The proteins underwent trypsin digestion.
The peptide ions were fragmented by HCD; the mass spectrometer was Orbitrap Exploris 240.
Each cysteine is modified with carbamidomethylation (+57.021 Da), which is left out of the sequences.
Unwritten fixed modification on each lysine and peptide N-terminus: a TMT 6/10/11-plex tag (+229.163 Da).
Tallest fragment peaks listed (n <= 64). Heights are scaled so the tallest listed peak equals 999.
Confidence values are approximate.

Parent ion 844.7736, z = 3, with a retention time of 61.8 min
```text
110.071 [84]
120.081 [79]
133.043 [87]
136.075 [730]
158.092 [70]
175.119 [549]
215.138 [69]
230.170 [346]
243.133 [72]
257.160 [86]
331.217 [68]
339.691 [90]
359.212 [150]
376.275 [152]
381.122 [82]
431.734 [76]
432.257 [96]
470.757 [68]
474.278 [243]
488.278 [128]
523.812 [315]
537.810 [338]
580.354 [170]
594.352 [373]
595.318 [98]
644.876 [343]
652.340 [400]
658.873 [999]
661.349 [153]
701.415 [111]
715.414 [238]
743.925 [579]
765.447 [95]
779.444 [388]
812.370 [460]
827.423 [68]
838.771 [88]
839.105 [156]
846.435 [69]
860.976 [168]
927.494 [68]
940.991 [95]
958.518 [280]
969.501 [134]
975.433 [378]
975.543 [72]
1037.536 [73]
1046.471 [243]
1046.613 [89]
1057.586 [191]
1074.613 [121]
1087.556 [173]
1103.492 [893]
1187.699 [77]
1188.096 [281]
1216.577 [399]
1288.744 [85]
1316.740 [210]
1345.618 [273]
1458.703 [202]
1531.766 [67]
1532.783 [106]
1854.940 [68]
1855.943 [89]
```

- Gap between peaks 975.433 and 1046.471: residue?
  Subtraction gives 71.038, which matches the residue mass of alanine (A) (71.037).

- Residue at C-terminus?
  R (arginine).

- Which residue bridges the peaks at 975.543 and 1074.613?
  Gap: 99.070 | Match: valine (V) | Residue mass: 99.068

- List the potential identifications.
  EYRPSLVLELGAYCGYSAVR, 0.99

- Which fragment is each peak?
  658.87 (b9²⁺); 1103.49 (y10); 136.08 (Imm-Y); 743.93 (b11²⁺); 175.12 (y1); 812.37 (y7); 652.34 (y6); 1216.58 (y11); 779.44 (b12²⁺); 975.43 (y8); 594.35 (b8²⁺); 230.17 (intact tag); 537.81 (b7²⁺); 958.52 (b6-NH3); 1345.62 (y12); 1046.47 (y9); 715.41 (b10²⁺); 1316.74 (b9); 1458.70 (y13); 1057.59 (b7-NH3); 1087.56 (y19²⁺); 860.98 (b13²⁺); 839.11 (prec-NH3³⁺); 661.35 (b3-NH3); 359.21 (b1); 969.50 (b15²⁺); 488.28 (b6²⁺); 1074.61 (b7); 595.32 (y5); 432.26 (y4); 940.99 (b14²⁺); 339.69 (b3²⁺); 1046.61 (a7); 1855.94 (y17 M+1); 838.77 (prec-H2O³⁺); 133.04 (Imm-C(cam)); 257.16 (y2-NH3); 1288.74 (a9); 381.12 (int(YCG)); 1187.70 (b8); 431.73 (b5²⁺); 975.54 (b6); 243.13 (int(LE)); 158.09 (y1-NH3); 215.14 (int(LE-CO)); 331.22 (a1); 827.42 (y15-NH3²⁺); 1854.94 (y17)

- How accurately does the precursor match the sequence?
  The theoretical m/z is 844.7755, which gives an error of -2.2 ppm.

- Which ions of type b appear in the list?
  b1, b3, b5, b6, b7, b8, b9, b10, b11, b12, b13, b14 and b15.

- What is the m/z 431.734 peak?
  m/z 431.734 is assigned as b5²⁺, that is, the first 5 residues (EYRPS), charge 2+.

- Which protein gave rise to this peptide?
  Catechol O-methyltransferase (Comt, O88587), residues 99 to 118.